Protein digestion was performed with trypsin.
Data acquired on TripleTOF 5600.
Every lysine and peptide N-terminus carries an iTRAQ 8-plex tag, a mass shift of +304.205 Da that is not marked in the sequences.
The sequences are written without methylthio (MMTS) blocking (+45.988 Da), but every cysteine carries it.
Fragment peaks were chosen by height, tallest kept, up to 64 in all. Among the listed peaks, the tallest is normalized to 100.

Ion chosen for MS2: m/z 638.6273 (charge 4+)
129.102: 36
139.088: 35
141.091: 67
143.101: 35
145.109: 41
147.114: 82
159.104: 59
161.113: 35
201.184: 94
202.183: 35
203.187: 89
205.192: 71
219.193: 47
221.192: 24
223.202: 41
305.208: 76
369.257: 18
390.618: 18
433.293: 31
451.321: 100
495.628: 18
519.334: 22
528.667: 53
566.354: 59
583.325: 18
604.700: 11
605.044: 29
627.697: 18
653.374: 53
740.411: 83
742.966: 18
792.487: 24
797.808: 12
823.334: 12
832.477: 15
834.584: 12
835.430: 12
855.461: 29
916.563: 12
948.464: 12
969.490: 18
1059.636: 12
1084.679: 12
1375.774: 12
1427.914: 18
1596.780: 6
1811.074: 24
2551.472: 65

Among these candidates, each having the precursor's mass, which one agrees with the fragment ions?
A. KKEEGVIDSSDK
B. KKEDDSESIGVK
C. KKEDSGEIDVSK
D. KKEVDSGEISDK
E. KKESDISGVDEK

KKEEGVIDSSDK, listed as A. b and y ions matched: 10 for A, 2 for B, 2 for C, 4 for D and 2 for E.

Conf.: very high, 99%
Interpreted peaks: 369.257 b1++, 451.321 y1, 528.667 b6+++, 566.354 y2, 604.700 b8+++, 653.374 y3, 740.411 y4, 742.966 b5++, 792.487 b6++, 1427.914 b4